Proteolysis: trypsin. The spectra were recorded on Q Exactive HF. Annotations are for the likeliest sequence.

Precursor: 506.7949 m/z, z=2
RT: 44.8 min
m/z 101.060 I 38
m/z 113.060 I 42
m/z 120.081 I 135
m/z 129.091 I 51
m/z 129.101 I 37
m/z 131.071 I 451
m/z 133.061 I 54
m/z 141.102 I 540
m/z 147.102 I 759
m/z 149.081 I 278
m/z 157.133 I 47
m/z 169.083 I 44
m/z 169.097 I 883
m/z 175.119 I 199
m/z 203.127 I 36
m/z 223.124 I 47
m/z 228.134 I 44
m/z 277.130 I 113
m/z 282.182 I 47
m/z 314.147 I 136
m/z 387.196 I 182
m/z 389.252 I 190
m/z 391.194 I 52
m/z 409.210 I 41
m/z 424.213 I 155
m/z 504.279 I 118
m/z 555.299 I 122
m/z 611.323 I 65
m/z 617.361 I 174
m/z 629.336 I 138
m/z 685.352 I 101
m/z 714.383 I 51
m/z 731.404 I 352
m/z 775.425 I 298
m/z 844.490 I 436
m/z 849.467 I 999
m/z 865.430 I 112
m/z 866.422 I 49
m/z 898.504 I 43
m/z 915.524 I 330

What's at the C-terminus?
R (arginine).

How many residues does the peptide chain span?
Length: 9 residues.

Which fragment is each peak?
175.12 -> y1 +R | 389.25 -> y3 +TL | 504.28 -> y4 +D | 617.36 -> y5 +L | 731.40 -> y6 +N | 844.49 -> y7 +L | 915.52 -> y8 +A | 169.10 -> b2 +PA | 282.18 -> b3 +L | 714.38 -> y6-NH3 | 898.50 -> y8-NH3 | 141.10 -> a2 | 228.13 -> int LN

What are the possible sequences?
PALNLDTLR (confidence 0.99)